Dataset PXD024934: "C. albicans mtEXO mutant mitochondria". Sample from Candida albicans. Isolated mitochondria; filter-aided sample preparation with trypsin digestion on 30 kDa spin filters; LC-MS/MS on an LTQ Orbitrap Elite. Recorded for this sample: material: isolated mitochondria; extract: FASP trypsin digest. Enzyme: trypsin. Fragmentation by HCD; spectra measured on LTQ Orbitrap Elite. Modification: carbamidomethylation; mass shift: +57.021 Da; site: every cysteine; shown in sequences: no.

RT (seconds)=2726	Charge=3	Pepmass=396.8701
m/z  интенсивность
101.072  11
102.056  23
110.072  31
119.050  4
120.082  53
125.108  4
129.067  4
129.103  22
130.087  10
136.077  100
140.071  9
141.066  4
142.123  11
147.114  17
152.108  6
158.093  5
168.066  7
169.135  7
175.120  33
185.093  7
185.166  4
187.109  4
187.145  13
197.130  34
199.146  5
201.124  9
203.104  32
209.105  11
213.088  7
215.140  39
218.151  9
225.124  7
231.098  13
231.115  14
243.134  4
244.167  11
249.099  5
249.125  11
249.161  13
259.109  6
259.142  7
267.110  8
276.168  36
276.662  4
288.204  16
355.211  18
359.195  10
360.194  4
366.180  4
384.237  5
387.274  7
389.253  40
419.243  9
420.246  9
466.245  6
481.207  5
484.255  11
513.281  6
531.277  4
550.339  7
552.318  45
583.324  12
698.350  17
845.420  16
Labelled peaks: 147.11 -> y1, 218.15 -> y2, 355.21 -> y3, 484.26 -> y4, 583.32 -> y5, 698.35 -> y6, 845.42 -> y7, 215.14 -> b2, 129.10 -> y1-H2O, 130.09 -> y1-NH3, 201.12 -> y2-NH3, 466.25 -> y4-H2O, 197.13 -> b2-H2O, 187.15 -> a2, 366.18 -> internal-VEH, 481.21 -> internal-DVEH, 102.06 -> E immonium, 110.07 -> H immonium, 120.08 -> F immonium
Proposed peptide: LTEFDVEHAK
Estimated probability: 99%
Other candidates: none close
Modified residues: none
Formula: C53H81N13O18
Calculated mass: 1187.5823 Da
Share of listed intensity explained: 38%
Source protein: Mitochondrial 37S ribosomal protein MRPS35 (CAALFM_C205300CA, A0A1D8PHE0)
Residues: 237-246
Protein's organism: Candida albicans